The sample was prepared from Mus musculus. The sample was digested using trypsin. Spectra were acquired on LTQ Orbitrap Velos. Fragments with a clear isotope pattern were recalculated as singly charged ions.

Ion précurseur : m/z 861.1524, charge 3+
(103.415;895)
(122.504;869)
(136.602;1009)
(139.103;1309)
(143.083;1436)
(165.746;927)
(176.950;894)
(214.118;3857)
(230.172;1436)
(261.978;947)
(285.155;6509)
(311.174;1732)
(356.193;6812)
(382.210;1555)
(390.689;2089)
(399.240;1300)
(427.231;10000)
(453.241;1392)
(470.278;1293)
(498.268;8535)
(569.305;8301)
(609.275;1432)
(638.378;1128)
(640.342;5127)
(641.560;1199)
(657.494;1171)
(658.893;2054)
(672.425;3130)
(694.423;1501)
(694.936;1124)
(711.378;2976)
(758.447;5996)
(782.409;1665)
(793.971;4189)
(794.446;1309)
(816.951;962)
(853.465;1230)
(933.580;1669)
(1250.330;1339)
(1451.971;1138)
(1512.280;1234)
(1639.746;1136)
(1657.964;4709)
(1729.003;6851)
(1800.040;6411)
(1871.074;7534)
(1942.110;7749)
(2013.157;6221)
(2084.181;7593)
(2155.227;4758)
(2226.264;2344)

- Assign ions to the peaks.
  427.231 -> b_6, 498.268 -> b_7, 569.305 -> b_8, 1942.110 -> y_18, 2084.181 -> y_20, 1871.074 -> y_17, 1729.003 -> y_15, 356.193 -> b_5, 285.155 -> b_4, 1800.040 -> y_16, 2013.157 -> y_19, 758.447 -> y_12++, 640.342 -> b_9, 2155.227 -> y_21, 1657.964 -> y_14, 793.971 -> y_13++, 214.118 -> b_3, 672.425 -> y_5, 711.378 -> b_10, 2226.264 -> y_22, 658.893 -> y_9++, 782.409 -> b_11, 694.423 -> y_10++, 143.083 -> b_2, 230.172 -> intact tag, 853.465 -> b_12

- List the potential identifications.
  AAAAAAAAAAAAAAAGAAGK[+229.1629]ETPAAGK[+229.1629]
Chance of being right: 99%
Also possible: none

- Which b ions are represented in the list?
  b2, b3, b4, b5, b6, b7, b8, b9, b10, b11 and b12.

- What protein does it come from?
  Solute carrier family 12 member 2 (Slc12a2, P55012), residues 90 to 116.

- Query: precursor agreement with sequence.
  From the calculated m/z, 861.1536, an error of -1.4 ppm follows.

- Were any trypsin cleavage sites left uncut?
  1 skipped, after K20.